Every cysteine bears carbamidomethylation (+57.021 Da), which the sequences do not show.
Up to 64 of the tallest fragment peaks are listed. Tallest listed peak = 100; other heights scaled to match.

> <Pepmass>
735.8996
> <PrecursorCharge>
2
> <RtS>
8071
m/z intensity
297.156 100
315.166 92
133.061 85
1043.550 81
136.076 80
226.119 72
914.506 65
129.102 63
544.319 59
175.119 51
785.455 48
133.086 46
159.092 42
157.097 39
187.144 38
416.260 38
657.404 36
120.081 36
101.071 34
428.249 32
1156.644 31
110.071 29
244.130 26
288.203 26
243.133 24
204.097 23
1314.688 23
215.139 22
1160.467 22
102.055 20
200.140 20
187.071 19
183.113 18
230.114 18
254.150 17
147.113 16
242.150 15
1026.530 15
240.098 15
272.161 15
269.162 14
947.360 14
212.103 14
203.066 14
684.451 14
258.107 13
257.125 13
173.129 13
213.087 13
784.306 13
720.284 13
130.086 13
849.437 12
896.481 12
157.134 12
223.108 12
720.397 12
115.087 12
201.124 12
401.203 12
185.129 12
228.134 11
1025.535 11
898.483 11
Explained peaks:
m/z 175.119: y1 +R
m/z 288.203: y2 +I
m/z 416.260: y3 +Q
m/z 544.319: y4 +Q
m/z 657.404: y5 +L
m/z 785.455: y6 +Q
m/z 914.506: y7 +E
m/z 1043.550: y8 +E
m/z 157.097: b1 +[Carbamyl]-I
m/z 244.130: b2 +S
m/z 315.166: b3 +A
m/z 428.249: b4 +L
m/z 1025.535: y8-H2O
m/z 1026.530: y8-NH3
m/z 226.119: b2-H2O
m/z 297.156: b3-H2O
m/z 129.102: a1
m/z 157.134: AL-CO internal
m/z 185.129: AL internal
m/z 215.139: LE-CO internal
m/z 230.114: EQ-CO internal
m/z 240.098: EQ-H2O internal
m/z 242.150: QL internal
m/z 243.133: LE internal
m/z 254.150: SAL-H2O internal
m/z 257.125: QQ internal
m/z 258.107: EQ internal
m/z 272.161: SAL internal
m/z 401.203: SALE internal
m/z 101.071: imm. Q
m/z 102.055: imm. E
ID: [Carbamyl]-ISALEEQLQQIR, 0.99
Mass error: +0.6 ppm
Intensity explained: 59%
Species: Homo sapiens
Measured neutral mass: 1469.785 Da
Residues whose order the peaks leave open: none

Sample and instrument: Biological source: Homo sapiens. Sample details: strain: primary HUVEC; material: umbilical vein endothelial cells; mixed conditions: Rickettsia conorii infected vs LPS stimulated. The fragmentation method was HCD.